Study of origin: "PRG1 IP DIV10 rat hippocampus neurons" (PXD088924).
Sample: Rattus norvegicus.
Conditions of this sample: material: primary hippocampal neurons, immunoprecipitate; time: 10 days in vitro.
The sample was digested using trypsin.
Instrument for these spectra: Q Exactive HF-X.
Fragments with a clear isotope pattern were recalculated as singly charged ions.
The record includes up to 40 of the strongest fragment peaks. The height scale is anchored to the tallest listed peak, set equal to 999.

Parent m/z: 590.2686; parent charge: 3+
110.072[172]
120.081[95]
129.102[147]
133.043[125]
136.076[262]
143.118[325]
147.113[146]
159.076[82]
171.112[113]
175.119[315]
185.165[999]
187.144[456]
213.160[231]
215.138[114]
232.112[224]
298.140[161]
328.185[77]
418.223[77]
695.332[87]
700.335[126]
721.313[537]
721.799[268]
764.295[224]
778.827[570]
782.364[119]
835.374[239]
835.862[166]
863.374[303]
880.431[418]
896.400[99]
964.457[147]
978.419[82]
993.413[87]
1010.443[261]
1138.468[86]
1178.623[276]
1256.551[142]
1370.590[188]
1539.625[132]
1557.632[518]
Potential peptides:
* VLDANTC[Carbamidomethyl]DYEQRER, probability 0.99
Modifications: carbamidomethylation on C7
Formula: C71H113N23O28S
Monoisotopic mass: 1767.7846 Da
Share of listed intensity explained: 49%
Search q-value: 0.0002
Precursor neutral mass: 1767.784 Da
What each peak is:
110.072[172] ?
120.081[95] ?
129.102[147] ?
133.043[125] immonium C(cam)
136.076[262] immonium Y
143.118[325] ?
147.113[146] ?
159.076[82] ?
171.112[113] ?
175.119[315] y1
185.165[999] a2
187.144[456] ?
213.160[231] b2
215.138[114] ?
232.112[224] ?
298.140[161] ?
328.185[77] b3
418.223[77] ?
695.332[87] ?
700.335[126] y5-NH3
721.313[537] y11^2+
721.799[268] ?
764.295[224] ?
778.827[570] y12^2+
782.364[119] ?
835.374[239] y13^2+
835.862[166] ?
863.374[303] ?
880.431[418] y6
896.400[99] ?
964.457[147] ?
978.419[82] y7-NH3
993.413[87] ?
1010.443[261] ?
1138.468[86] y8-NH3
1178.623[276] ?
1256.551[142] y9
1370.590[188] y10
1539.625[132] y12-NH3
1557.632[518] ?